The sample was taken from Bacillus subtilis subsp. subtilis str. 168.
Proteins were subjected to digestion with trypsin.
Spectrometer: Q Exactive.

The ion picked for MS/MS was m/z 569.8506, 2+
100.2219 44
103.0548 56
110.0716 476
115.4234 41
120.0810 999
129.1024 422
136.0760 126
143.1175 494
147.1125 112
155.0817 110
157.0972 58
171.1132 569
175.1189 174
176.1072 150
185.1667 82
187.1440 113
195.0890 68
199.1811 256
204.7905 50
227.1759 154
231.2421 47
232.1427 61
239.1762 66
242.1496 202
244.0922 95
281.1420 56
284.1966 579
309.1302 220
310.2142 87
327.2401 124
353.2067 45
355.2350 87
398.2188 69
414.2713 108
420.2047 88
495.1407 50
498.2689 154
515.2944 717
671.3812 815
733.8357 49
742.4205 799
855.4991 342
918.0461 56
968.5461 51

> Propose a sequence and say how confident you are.
GILLAGVPGVSR (confidence 0.99)

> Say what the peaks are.
* 129.10 = int GV-CO
* 143.12 = a(2)
* 155.08 = int PG
* 157.10 = int GV
* 171.11 = b(2)
* 175.12 = y(1)
* 199.18 = int IL-CO
* 227.18 = int IL
* 242.15 = int LAG
* 284.20 = b(3)
* 355.24 = int LLAG
* 498.27 = y(5)-NH3
* 515.29 = y(5)
* 671.38 = y(7)
* 742.42 = y(8)
* 855.50 = y(9)

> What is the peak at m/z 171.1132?
The peak at m/z 171.1132 comes from b(2), that is, the first 2 residues (GI), charge 1+.

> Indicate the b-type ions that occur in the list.
b2 and b3.

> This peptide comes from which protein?
Alanine dehydrogenase (ald, Q08352), residues 155 to 166.

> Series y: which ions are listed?
y1, y5, y7, y8 and y9.